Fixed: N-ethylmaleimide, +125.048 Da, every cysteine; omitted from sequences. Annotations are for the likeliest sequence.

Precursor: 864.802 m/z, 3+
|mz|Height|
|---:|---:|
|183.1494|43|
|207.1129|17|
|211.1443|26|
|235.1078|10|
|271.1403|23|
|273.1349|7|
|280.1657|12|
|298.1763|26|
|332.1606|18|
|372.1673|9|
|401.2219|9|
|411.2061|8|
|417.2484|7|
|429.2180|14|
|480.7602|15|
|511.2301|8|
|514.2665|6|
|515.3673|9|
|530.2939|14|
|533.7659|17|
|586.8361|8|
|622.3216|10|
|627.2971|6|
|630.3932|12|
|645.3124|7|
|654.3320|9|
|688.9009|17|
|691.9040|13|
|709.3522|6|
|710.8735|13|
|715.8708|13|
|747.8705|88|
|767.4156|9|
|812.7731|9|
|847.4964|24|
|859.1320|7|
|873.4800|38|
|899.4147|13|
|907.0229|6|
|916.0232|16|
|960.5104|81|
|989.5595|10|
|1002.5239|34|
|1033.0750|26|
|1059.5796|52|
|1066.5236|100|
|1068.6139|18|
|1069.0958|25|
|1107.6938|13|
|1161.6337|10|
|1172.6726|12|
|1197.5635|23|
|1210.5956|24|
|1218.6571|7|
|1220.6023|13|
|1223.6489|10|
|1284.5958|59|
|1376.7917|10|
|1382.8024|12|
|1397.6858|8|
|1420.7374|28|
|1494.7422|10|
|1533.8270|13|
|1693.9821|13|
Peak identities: 515.3673: y4, 630.3932: y5, 873.4800: y8, 960.5104: y9, 480.7602: y9^2, 1059.5796: y10, 530.2939: y10^2, 1172.6726: y11, 586.8361: y11^2, 1382.8024: y13, 691.9040: y13^2, 1693.9821: y16, 847.4964: y16^2, 916.0232: y17^2, 989.5595: y18^2, 1033.0750: y19^2, 1161.6337: y21^2, 1218.6571: y22^2, 812.7731: y22^3, 271.1403: b3, 899.4147: b8, 1210.5956: b11, 654.3320: b12^2, 1420.7374: b13, 710.8735: b13^2, 1533.8270: b14, 767.4156: b14^2, 1223.6489: b23^2, 907.0229: y17-H2O^2, 511.2301: b5-NH3, 859.1320: p-NH3^3, 183.1494: internal-LP-CO, 207.1129: internal-SF-CO, 211.1443: internal-LP, 235.1078: internal-SF, 372.1673: internal-NWA
Proposed sequence: GVNWASFHPTLPLIVSGADDRLVK (confidence 99%)
Chemical formula: C119H186N32O33; Backbone bonds with an ion: 15 of 23; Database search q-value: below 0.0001; Precursor neutral mass: 2591.384 Da; Order taken from the database: G1-V2, W4-A5, P9-L11, G17-D19, R21-V23

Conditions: This sample is of Drosophila melanogaster origin. The sample: strain: S2R+; material: cells; genotype: control knockdown (lacZ dsRNA). The proteins were cleaved with trypsin. Fragmentation by HCD; spectra measured on Q Exactive Plus.